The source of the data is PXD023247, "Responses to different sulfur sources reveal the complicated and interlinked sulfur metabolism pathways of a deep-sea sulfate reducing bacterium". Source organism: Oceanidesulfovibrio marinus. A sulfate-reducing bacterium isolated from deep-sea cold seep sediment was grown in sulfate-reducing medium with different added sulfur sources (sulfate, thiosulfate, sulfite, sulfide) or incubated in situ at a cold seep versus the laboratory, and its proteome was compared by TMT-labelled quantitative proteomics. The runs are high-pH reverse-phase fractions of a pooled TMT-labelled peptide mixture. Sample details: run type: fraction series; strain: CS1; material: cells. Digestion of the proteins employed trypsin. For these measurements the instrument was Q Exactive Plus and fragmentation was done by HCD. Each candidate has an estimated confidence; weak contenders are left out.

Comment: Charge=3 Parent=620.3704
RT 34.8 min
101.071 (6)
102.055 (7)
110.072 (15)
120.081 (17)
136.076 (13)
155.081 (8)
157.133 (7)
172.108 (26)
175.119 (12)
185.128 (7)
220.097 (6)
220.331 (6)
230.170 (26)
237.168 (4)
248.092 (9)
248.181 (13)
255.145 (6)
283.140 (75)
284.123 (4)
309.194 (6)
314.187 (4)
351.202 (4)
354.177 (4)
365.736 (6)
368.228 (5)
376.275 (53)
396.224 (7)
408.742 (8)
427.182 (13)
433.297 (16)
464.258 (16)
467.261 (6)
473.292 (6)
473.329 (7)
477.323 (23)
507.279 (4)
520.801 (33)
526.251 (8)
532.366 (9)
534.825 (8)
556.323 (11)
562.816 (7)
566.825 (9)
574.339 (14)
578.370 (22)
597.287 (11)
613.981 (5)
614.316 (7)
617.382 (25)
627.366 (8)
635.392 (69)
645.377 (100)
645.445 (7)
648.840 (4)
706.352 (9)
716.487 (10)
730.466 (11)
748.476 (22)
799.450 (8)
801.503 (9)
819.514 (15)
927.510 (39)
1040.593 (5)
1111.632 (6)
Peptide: [+229.1629]-GSVTAPGQIALGTTK[+229.1629]
Posterior probability: 0.99
Modified residues: a TMT 6/10/11-plex tag on the N-terminus and a TMT 6/10/11-plex tag on K15; Calculated mass: 1858.0930 Da; Intensity explained: 63%; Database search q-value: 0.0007; Protein: PPM-type phosphatase domain-containing protein (E8L03_11380, A0ABX6NHG9); Position in protein: 24-38; Protein's organism: Oceanidesulfovibrio marinus
Peak identities:
- 376.275: y1+
- 477.323: y2+
- 578.370: y3+
- 635.392: y4+
- 748.476: y5+
- 819.514: y6+
- 473.292: b3+
- 574.339: b4+
- 645.377: b5+
- 799.450: b7+
- 927.510: b8+
- 1040.593: b9+
- 1111.632: b10+
- 617.382: y4-H2O+
- 309.194: y4-H2O++
- 730.466: y5-H2O+
- 365.736: y5-H2O++
- 801.503: y6-H2O+
- 627.366: b5-H2O+
- 155.081: int PG
- 157.133: int IA-CO
- 185.128: int IA
- 283.140: int PGQ
- 354.177: int APGQ
- 396.224: int PGQI
- 467.261: int PGQIA
- 101.071: immonium Q
- 230.170: intact tag